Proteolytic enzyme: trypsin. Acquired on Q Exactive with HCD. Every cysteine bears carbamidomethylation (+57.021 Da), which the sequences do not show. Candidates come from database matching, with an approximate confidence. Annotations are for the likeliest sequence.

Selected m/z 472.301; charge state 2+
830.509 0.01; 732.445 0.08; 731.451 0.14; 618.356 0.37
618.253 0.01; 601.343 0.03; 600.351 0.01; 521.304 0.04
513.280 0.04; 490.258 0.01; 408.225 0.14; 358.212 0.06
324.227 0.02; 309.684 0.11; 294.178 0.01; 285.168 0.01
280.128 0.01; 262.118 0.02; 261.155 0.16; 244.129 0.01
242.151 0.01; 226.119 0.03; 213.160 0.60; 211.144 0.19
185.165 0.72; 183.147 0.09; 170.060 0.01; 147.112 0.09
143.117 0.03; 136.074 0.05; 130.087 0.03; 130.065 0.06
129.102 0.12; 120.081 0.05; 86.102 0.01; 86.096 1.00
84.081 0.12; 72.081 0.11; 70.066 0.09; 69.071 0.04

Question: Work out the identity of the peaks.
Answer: 147.112: y1 +K, 261.155: y2 +N, 408.225: y3 +F, 521.304: y4 +L, 618.356: y5 +P, 309.684: y5++, 731.451: y6 +I, 830.509: y7 +V, 213.160: b2 +IV, 129.102: y1-H2O, 130.087: y1-NH3, 244.129: y2-NH3, 601.343: y5-NH3, 185.165: a2, 183.147: int. IP-CO, 211.144: int. IP, 262.118: int. FN, 324.227: int. IPL, 358.212: int. PLF, 70.066: imm. P, 72.081: imm. V, 84.081: imm. K-NH3, 86.096: imm. L/I, 120.081: imm. F

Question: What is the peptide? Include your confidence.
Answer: IVIPLFNK
Certainty: 0.99